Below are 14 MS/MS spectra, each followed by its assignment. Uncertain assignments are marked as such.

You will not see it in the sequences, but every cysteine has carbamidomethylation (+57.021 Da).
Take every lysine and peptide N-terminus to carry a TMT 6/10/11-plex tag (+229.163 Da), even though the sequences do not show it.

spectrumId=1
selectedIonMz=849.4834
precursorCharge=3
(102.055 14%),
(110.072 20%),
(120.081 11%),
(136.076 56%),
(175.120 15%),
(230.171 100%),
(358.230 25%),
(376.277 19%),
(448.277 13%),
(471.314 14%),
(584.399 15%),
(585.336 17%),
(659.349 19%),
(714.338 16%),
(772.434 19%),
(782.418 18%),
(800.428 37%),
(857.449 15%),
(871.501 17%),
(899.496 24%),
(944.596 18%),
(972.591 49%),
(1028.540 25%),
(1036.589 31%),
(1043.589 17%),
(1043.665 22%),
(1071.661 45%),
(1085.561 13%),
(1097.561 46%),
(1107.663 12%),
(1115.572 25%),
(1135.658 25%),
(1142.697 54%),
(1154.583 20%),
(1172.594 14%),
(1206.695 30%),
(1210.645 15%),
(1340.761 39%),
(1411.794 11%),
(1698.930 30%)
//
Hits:
- SKM(ox)SQVAPSLSALIGEAVGAR (probable, 90%)
Mass error: -0.8 ppm
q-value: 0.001
Interpreted peaks:
Imm-E 102.055
y_1 175.120
intact tag 230.171
y_7 659.349
y_8 772.434
b_5-CH4SO 972.591
b_5 1036.589
y_11 1043.589
b_6-CH4SO 1071.661
a_6 1107.663
b_6 1135.658
b_7-CH4SO 1142.697
b_7 1206.695
y_14 1340.761
y_15 1411.794

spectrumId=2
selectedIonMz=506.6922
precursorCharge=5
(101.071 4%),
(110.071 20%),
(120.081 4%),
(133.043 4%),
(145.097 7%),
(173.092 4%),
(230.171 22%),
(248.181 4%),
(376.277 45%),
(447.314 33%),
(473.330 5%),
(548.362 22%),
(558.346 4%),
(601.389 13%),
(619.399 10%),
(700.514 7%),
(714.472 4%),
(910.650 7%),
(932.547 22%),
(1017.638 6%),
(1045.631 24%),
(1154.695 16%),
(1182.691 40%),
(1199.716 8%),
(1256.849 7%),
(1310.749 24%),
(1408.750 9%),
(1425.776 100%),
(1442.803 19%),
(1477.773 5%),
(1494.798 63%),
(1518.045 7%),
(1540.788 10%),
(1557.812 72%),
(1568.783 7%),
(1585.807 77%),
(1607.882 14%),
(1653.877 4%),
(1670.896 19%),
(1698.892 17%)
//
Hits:
- SKEELHQDCLVLATAK (confident, 99%)
Mass error: +0.2 ppm
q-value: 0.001
Interpreted peaks:
Imm-Q 101.071
Imm-H 110.071
Imm-C(cam) 133.043
AT-CO internal 145.097
AT internal 173.092
intact tag 230.171
y_1 376.277
y_2 447.314
y_3 548.362
y_4-H2O 601.389
y_4 619.399
y_5-H2O 714.472
b_4 932.547
a_5 1017.638
b_5 1045.631
a_6 1154.695
b_6 1182.691
b_7 1310.749
b_8-NH3 1408.750
b_8 1425.776
a_9 1557.812
b_9-NH3 1568.783
b_9 1585.807
a_10 1670.896
b_10 1698.892

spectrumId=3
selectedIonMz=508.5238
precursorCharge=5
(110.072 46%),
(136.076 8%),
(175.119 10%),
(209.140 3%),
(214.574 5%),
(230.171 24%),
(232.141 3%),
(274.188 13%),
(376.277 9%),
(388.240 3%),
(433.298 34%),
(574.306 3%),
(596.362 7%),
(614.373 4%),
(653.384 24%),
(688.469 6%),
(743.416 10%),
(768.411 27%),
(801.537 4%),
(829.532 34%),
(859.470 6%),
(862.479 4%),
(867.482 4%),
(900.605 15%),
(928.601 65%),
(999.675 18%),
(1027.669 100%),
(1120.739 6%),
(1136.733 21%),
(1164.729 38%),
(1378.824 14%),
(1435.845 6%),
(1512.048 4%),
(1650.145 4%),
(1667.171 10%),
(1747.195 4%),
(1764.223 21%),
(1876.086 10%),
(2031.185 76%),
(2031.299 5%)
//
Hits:
- SAEGSNPPKPLKKLR (probable, 90%)
Mass error: -0.1 ppm
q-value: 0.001
Interpreted peaks:
y_1 175.119
intact tag 230.171
b_2 388.240
b_4 574.306
y_8-NH3 1650.145
y_8 1667.171
y_9-NH3 1747.195
y_9 1764.223

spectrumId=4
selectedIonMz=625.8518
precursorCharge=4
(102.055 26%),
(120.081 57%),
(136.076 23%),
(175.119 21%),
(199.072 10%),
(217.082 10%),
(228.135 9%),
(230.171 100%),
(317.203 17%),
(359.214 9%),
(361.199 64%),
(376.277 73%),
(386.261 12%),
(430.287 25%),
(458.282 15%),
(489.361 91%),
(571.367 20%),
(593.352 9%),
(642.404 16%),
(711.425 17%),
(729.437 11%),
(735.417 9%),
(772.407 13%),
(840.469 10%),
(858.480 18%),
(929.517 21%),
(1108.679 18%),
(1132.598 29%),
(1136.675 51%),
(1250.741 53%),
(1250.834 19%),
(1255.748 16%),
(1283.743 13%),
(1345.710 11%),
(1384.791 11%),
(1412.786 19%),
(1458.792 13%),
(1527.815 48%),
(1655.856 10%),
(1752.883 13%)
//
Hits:
- EVLASEAILNVPDKSDWR (confident, 99%)
Mass error: +1.7 ppm
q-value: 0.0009
Interpreted peaks:
Imm-E 102.055
y_1 175.119
intact tag 230.171
b_1 359.214
y_2 361.199
a_2 430.287
b_2 458.282
b_3 571.367
b_4 642.404
b_5-H2O 711.425
b_5 729.437
PDKSD internal 772.407
b_6-H2O 840.469
b_6 858.480
b_7 929.517
y_7 1132.598
y_9 1345.710
y_10 1458.792

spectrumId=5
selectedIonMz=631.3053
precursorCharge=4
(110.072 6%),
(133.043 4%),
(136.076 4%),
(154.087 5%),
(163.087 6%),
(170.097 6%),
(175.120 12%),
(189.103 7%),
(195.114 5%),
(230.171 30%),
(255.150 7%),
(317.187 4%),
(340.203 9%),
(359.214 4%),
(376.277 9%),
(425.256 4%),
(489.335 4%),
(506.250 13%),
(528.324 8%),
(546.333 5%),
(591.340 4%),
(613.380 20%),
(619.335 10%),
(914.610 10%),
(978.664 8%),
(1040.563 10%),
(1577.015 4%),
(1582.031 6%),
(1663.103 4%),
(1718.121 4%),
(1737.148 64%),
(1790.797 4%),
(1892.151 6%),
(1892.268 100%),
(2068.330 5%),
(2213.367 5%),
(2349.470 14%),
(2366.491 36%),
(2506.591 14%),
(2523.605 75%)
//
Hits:
- EM(ox)LICTNMEDLREQTHTR (probable, 90%)
Mass error: -0.2 ppm
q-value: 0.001
Interpreted peaks:
Imm-H 110.072
Imm-C(cam) 133.043
y_1 175.120
intact tag 230.171
b_1 359.214
b_2 506.250
a_3 591.340
b_3 619.335
y_8 1040.563
y_14 1790.797

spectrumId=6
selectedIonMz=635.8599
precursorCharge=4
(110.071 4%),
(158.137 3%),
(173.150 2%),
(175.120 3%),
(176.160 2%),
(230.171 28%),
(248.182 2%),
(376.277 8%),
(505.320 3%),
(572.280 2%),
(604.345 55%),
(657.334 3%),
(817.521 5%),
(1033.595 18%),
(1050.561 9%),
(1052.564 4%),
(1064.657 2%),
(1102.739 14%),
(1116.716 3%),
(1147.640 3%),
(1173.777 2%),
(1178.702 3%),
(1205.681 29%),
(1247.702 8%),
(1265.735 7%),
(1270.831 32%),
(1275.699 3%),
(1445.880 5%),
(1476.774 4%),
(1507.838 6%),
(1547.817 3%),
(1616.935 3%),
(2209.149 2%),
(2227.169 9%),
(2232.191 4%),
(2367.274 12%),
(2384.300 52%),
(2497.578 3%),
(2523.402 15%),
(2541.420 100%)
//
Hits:
- KTETDNQSNAMKEK (confident, 99%)
Mass error: +0.7 ppm
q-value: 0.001
Interpreted peaks:
intact tag 230.171
y_1 376.277
y_2 505.320
b_3 817.521
b_5 1033.595
y_5 1064.657
b_6 1147.640
y_6 1178.702
a_7 1247.702
y_7 1265.735
b_7 1275.699
b_9 1476.774
y_9 1507.838
b_10 1547.817

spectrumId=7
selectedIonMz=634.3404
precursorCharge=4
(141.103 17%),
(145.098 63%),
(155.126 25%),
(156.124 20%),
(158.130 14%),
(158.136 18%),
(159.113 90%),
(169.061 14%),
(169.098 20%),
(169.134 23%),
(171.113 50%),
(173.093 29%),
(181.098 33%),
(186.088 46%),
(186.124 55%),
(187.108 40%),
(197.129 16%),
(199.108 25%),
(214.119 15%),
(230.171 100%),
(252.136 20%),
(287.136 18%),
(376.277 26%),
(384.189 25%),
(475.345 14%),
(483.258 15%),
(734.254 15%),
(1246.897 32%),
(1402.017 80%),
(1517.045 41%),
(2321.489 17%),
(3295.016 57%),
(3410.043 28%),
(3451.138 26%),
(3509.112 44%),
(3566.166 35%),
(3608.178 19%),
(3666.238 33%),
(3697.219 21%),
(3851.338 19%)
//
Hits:
- CYVDGSEEIGSDFKIK (possible, 60%)
Interpreted peaks:
intact tag 230.171
y_1 376.277

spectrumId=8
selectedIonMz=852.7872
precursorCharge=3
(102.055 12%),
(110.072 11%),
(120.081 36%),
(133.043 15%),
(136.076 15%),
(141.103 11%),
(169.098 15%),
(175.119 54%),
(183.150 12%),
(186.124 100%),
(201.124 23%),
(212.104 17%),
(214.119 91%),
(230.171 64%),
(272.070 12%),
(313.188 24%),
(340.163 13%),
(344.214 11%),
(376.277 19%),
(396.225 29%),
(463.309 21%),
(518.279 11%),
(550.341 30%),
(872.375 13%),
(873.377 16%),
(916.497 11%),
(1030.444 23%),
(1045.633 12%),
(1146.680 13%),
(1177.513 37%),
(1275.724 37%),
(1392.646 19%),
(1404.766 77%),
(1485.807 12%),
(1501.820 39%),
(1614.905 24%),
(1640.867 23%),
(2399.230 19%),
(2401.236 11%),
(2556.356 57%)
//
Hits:
- NSSIIGDYKQICSQLSER (possible, 60%)
Interpreted peaks:
Imm-E 102.055
Imm-C(cam) 133.043
Imm-Y 136.076
y_1 175.119
intact tag 230.171
b_1 344.214
b_3 518.279
b_7 916.497
y_11 1640.867
precursor 2556.356

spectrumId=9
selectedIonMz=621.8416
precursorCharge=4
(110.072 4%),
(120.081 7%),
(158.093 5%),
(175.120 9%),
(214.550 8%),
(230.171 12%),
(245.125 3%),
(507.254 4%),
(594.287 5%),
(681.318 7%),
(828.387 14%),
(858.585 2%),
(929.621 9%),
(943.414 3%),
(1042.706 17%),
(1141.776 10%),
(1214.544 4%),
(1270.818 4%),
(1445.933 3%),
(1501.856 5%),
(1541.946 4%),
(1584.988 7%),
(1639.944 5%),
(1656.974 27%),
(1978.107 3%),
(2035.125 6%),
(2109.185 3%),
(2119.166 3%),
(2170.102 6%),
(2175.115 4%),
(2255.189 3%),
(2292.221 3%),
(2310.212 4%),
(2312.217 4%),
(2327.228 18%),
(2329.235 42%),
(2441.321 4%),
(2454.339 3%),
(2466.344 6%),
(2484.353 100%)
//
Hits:
- GLKTALVERDDFSSGTSSR (confident, 99%)
Mass error: -0.5 ppm
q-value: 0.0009
Interpreted peaks:
Imm-F 120.081
y_1-NH3 158.093
y_1 175.120
intact tag 230.171
y_2-NH3 245.125
y_5 507.254
y_6 594.287
y_7 681.318
y_8 828.387
b_4 858.585
b_5 929.621
y_9 943.414
b_6 1042.706
b_7 1141.776
y_11 1214.544
b_8 1270.818
b_10 1541.946
b_11-NH3 1639.944
b_11 1656.974
b_14 1978.107
b_15 2035.125
b_16-NH3 2119.166
b_18-H2O 2292.221
precursor 2484.353

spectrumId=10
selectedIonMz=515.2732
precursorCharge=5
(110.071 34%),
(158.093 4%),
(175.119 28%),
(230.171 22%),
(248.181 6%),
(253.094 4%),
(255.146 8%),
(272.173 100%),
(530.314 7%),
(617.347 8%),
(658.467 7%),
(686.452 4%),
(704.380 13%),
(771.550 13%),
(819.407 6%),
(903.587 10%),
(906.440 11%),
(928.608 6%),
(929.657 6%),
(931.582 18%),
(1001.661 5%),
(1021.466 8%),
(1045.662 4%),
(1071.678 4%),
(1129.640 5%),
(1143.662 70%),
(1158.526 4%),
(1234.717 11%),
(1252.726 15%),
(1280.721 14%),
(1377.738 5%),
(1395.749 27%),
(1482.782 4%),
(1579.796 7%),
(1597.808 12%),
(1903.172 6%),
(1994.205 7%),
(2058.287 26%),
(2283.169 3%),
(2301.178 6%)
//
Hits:
- KALCPDHDSDSSGKDPR (confident, 99%)
Mass error: -0.9 ppm
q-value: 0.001
Interpreted peaks:
Imm-H 110.071
y_1-NH3 158.093
y_1 175.119
intact tag 230.171
DH internal 253.094
y_2-NH3 255.146
y_2 272.173
GKD internal 530.314
SGKD internal 617.347
b_2 658.467
b_3 771.550
a_4 903.587
b_13-NH3++ 906.440
b_4 931.582
b_6 1143.662
a_7 1252.726
b_7 1280.721
b_8-H2O 1377.738
b_8 1395.749
b_9 1482.782
b_10-H2O 1579.796
b_10 1597.808
b_15-H2O 2283.169
b_15 2301.178

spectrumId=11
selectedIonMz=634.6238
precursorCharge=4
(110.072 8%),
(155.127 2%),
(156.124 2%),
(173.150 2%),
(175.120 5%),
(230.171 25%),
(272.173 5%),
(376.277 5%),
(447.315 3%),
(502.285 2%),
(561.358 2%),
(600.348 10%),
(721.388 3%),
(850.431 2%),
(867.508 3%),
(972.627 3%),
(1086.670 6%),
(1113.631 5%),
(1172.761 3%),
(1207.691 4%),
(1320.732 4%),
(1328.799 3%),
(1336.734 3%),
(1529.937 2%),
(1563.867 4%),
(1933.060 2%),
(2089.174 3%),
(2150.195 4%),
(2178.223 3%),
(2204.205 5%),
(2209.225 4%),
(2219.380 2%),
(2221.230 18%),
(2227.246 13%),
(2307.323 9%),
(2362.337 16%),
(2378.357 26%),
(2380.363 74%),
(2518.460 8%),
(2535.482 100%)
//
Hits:
- GNTLKNIEKECNAK (probable, 90%)
Mass error: -0.0 ppm
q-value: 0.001
Interpreted peaks:
intact tag 230.171
y_1 376.277
y_2 447.315
b_3 502.285
y_3 561.358
y_4 721.388
y_5 850.431
b_5 972.627
b_6 1086.670
y_6 1207.691
b_8 1328.799
y_7 1336.734
y_9 1563.867
b_12 2089.174
precursor 2535.482

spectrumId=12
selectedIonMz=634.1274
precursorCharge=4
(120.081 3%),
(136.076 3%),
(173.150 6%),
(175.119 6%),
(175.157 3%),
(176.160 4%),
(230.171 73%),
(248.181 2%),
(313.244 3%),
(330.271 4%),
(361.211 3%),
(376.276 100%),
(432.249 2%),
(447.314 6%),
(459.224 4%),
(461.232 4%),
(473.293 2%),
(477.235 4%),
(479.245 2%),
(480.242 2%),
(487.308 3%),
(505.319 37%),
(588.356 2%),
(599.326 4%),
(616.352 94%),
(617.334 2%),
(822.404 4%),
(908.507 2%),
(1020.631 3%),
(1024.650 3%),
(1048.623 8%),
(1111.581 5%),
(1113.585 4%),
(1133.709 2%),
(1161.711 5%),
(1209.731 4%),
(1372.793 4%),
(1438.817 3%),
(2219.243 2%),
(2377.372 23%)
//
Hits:
- LKSTCIYGGAPKGPQIR (probable, 90%)
Mass error: -0.5 ppm
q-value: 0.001
Interpreted peaks:
Imm-Y 136.076
y_1 175.119
intact tag 230.171
a_5 1020.631
y_7 1024.650
b_5 1048.623
a_6 1133.709
b_6 1161.711
y_10 1209.731
y_11 1372.793
b_9 1438.817

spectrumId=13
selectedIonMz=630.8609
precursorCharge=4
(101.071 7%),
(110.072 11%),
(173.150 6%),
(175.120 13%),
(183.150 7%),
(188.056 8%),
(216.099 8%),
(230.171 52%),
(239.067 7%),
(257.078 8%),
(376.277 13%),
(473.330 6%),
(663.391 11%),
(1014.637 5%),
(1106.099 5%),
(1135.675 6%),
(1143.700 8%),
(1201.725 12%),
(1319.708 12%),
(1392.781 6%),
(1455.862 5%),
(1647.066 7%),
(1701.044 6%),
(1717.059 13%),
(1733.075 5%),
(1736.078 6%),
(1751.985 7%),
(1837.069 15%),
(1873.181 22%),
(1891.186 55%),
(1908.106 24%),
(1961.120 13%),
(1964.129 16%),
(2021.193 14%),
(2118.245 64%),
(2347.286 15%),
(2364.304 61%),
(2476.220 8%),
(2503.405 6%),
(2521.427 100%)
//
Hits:
- CVEQKTDALGKQSVNR (possible, 60%)
Interpreted peaks:
Imm-Q 101.071
y_1 175.120
intact tag 230.171
y_9 1201.725
b_7 1319.708

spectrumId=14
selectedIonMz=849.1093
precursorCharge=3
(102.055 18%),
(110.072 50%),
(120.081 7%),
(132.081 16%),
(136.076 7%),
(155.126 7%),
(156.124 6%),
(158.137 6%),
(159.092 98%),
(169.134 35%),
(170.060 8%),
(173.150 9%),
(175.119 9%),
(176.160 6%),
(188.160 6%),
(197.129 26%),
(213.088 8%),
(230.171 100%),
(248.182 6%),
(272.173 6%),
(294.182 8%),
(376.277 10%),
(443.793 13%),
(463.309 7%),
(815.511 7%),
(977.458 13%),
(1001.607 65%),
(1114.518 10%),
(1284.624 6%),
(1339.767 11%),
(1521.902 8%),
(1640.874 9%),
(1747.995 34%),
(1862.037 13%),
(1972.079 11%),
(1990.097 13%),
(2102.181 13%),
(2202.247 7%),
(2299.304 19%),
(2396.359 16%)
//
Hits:
- QSMNESAHLGWELEQLSK (probable, 90%)
Mass error: +0.5 ppm
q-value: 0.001
Interpreted peaks:
Imm-E 102.055
Imm-H 110.072
Imm-W 159.092
intact tag 230.171
y_1 376.277
y_2 463.309
b_7 977.458
b_8 1114.518
b_10 1284.624

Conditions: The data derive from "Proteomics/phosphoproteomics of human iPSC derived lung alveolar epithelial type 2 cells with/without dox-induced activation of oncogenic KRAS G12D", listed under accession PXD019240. The sample under study is from Homo sapiens. Proteins were subjected to digestion with trypsin. For these measurements the instrument was Q Exactive HF-X. Processing: isotope clusters collapsed and converted to charge 1; other peaks left as measured.